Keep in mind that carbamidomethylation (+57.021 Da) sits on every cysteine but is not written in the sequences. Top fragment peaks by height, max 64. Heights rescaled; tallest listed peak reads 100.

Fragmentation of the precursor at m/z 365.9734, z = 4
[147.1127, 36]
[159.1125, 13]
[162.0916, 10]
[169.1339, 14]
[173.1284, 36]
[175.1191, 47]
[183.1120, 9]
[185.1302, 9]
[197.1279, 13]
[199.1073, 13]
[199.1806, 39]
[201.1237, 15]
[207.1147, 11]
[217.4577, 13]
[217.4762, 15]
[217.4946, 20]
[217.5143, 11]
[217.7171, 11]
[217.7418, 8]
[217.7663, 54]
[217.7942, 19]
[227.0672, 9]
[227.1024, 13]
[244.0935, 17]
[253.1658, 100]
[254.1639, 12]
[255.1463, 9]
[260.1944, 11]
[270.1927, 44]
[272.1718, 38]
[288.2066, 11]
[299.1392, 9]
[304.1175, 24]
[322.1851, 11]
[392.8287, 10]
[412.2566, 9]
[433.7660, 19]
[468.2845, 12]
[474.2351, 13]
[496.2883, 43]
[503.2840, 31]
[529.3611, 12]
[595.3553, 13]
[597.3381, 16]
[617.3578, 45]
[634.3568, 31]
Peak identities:
* 175.12 = y1
* 253.17 = b2-NH3
* 254.16 = y2-H2O
* 255.15 = y2-NH3
* 270.19 = b2
* 272.17 = y2
* 433.77 = y7(2+)
* 496.29 = b4
* 595.36 = b5
* 597.34 = y5
Leading candidate: LRPEVLRPEVPR (99%)
PTMs: none | Formula: C65H113N21O17 | Monoisotopic mass: 1459.8623 Da | Cleavages seen: 6 of 11 | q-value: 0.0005 | From protein: Caspase-9 (CASP9, E1BNU2) | Organism: Bos taurus | Observed mass: 1459.864 Da

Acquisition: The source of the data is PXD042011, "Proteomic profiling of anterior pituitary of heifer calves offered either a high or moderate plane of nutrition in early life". Taxonomy: Bos taurus. The study asks how an enhanced plane of nutrition in early life affects the anterior pituitary proteome of heifer calves. Calves were fed a high or moderate plane of nutrition from 3 to 21 weeks of age. Anterior pituitary tissue was then harvested for label-free proteomics. Recorded for this sample: material: anterior pituitary; time: 21 weeks of age. Proteins were digested with trypsin. Acquisition details: instrument Q Exactive HF, fragmentation HCD.